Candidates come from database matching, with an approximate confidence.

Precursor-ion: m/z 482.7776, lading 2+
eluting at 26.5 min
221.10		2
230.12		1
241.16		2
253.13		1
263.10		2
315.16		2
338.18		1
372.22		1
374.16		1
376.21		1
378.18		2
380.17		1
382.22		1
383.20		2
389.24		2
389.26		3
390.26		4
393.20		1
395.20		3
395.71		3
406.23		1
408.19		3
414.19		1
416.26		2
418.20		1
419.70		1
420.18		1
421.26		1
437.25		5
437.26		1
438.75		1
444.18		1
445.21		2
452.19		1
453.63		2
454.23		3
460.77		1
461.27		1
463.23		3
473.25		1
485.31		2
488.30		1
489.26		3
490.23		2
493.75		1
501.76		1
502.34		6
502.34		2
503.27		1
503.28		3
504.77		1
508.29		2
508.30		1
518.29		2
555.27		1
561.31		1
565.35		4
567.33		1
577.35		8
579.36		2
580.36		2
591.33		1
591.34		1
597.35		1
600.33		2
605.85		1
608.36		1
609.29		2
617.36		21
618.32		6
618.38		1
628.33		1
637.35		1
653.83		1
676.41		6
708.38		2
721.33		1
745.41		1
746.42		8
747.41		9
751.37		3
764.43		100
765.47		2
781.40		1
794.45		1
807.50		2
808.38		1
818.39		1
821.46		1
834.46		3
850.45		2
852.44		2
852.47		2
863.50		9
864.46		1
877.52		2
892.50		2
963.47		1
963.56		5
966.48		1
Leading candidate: TVFN(+0.98)LNKK
Confidence: 0.99
Mods: deamidation on N4
Chemical formula: C44H73N11O13
Calculated monoisotopic mass: 963.5389 Da
Explained intensity: 47%
Precursor neutral mass: 963.541 Da
Peaks accounted for: y3 at 389.24, y4 at 502.34, y5 at 617.36, y6 at 764.43, y7 at 863.50, b4 at 463.23, y3-NH3 at 372.22, y4-NH3 at 485.31, y5-NH3 at 600.33, y6-NH3 at 747.41, b4-H2O at 445.21, int(FN(+0.98)LN) at 490.23

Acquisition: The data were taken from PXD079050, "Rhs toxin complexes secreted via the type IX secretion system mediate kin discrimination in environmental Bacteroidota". Species sampled: Chryseobacterium nematophagum. Experimental condition: material: culture supernatant (secreted proteins); genotype: wild type; time: overnight culture; extract: TCA precipitation. Digestion: trypsin. The data come from timsTOF HT.